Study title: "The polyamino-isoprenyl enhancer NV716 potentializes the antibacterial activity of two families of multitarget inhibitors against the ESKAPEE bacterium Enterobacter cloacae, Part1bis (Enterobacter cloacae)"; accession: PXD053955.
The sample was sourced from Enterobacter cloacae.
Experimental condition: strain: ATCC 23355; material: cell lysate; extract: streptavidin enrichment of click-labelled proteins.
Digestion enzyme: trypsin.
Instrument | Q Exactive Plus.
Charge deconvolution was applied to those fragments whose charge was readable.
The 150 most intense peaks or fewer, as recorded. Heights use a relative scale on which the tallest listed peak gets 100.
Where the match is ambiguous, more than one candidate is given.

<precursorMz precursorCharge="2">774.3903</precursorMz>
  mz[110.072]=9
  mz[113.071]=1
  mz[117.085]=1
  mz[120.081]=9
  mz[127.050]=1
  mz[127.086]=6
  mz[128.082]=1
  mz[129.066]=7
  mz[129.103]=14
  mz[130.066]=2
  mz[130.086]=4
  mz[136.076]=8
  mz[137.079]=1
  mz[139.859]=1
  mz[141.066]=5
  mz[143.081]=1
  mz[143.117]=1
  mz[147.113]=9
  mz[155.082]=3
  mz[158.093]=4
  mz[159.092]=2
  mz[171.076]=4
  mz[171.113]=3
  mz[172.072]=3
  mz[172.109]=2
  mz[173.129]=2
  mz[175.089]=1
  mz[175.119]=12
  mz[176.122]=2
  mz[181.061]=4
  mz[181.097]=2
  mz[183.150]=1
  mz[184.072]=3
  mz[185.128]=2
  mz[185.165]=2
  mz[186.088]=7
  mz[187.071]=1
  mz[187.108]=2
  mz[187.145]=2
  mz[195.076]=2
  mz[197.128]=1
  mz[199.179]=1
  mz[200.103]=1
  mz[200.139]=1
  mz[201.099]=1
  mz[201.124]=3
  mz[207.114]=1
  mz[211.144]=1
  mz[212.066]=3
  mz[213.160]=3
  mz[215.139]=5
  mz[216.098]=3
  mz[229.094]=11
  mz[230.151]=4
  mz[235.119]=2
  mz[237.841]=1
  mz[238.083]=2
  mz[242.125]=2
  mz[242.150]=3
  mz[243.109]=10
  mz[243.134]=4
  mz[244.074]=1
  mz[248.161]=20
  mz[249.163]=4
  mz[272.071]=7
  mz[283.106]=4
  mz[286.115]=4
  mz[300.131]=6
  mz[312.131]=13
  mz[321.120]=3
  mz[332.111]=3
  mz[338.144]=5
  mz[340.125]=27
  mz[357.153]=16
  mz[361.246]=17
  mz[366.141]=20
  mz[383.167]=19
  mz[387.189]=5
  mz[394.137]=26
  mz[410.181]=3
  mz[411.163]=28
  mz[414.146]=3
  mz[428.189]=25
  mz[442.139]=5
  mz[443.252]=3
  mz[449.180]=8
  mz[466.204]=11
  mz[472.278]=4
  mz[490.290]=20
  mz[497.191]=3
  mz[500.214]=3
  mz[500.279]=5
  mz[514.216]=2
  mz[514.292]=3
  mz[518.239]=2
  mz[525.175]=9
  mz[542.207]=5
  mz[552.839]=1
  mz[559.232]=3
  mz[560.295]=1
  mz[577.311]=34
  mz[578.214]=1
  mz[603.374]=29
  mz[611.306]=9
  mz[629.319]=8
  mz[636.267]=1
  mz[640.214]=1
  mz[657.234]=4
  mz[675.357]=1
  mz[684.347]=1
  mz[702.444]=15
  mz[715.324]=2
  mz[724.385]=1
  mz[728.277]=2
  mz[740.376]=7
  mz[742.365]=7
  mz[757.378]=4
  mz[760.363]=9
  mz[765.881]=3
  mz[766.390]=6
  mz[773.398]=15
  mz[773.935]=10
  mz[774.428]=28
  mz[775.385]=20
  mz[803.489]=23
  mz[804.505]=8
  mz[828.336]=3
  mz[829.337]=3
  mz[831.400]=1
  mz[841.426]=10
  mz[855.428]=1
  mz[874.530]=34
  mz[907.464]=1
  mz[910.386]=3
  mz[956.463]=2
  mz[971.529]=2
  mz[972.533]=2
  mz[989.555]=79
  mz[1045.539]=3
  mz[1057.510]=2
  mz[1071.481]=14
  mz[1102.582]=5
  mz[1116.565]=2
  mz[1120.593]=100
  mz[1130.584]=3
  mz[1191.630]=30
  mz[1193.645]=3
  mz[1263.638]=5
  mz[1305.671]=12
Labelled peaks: 129.066 (b(2)), 129.103 (y(1)-H2O), 130.086 (y(1)-NH3), 147.113 (y(1)), 158.093 (internal NA-CO), 172.072 (internal GN), 173.129 (internal TV-CO), 185.165 (internal VL-CO), 186.088 (internal NA), 187.071 (internal DA), 187.145 (internal IT-CO), 197.128 (internal IT-H2O), 201.099 (internal NN-CO), 201.124 (internal TV), 213.160 (internal VL), 215.139 (internal IT), 229.094 (internal NN), 230.151 (y(2)-H2O), 243.109 (b(3)), 243.134 (internal LE), 248.161 (y(2)), 249.163 (y(2) isotope), 286.115 (internal GNN), 300.131 (internal NNA), 340.125 (b(4)-NH3), 357.153 (b(4)), 361.246 (y(3)), 387.189 (internal DATV), 410.181 (b(5)-H2O), 411.163 (b(5)-NH3), 428.189 (b(5)), 443.252 (internal TVLE), 472.278 (y(4)-H2O), 490.290 (y(4)), 542.207 (b(6)-NH3), 559.232 (b(6)), 603.374 (y(5)), 657.234 (b(7)-NH3), 702.444 (y(6)), 728.277 (b(8)-NH3), 765.881 (parent-NH3++), 803.489 (y(7)), 828.336 (b(9)-H2O), 829.337 (b(9)-H2O isotope), 874.530 (y(8)), 972.533 (y(9)-NH3), 989.555 (y(9)), 1102.582 (y(10)-H2O), 1120.593 (y(10)), 1191.630 (y(11)), 1305.671 (y(12))
Peptide matches:
1. AGNNAMDATVLEITK, probability 99%
PTMs: none | Calculated monoisotopic mass: 1546.7661 Da | Mass error: -0.0 ppm | Explained intensity: 56% | Cleavages seen: 13 of 14 | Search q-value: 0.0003 | Source protein: RNA chaperone ProQ (proQ, A0ABD0BR87) | Organism: Enterobacter cloacae | Observed mass: 1546.766 Da | Stretches of unproven order: A1-G2